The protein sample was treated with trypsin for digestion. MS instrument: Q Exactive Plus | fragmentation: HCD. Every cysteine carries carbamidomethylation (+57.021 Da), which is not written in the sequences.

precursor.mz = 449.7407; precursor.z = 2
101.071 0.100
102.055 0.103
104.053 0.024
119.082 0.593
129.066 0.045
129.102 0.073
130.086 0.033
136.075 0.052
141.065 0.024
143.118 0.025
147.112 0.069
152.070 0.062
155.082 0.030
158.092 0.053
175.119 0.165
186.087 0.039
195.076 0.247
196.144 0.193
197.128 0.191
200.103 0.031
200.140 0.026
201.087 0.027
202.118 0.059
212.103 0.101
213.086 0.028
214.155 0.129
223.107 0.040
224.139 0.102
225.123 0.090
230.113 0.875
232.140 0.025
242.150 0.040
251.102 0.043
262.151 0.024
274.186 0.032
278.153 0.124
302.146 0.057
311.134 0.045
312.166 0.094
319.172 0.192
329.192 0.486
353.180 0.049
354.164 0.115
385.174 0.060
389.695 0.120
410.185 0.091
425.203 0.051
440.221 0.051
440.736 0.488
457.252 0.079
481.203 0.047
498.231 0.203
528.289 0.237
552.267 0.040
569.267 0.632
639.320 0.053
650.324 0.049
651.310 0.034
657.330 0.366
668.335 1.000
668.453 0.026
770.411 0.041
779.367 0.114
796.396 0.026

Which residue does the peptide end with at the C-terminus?
Arginine, R.

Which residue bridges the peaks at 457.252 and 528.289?
The gap comes to 71.037. The residue that fits is alanine (A), residue mass 71.037.

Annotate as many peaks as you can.
175.119 (y1 +R); 232.140 (y2 +G); 329.192 (y3 +P); 457.252 (y4 +Q); 528.289 (y5 +A); 657.330 (y6 +E); 770.411 (y7 +L); 242.150 (b2 +QL); 158.092 (y1-NH3); 312.166 (y3-NH3); 440.221 (y4-NH3); 639.320 (y6-H2O); 224.139 (b2-H2O); 225.123 (b2-NH3); 353.180 (b3-H2O); 354.164 (b3-NH3); 425.203 (b4-NH3); 101.071 (a1); 214.155 (a2); 440.736 (p-H2O++); 102.055 (Imm-E)

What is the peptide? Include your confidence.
{"QLEAQPGR": "near certain"}

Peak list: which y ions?
y1, y2, y3, y4, y5, y6 and y7.

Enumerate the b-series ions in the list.
b2.

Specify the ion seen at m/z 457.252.
Identity of m/z 457.252: y4 - the last 4 residues (QPGR), charge 1+.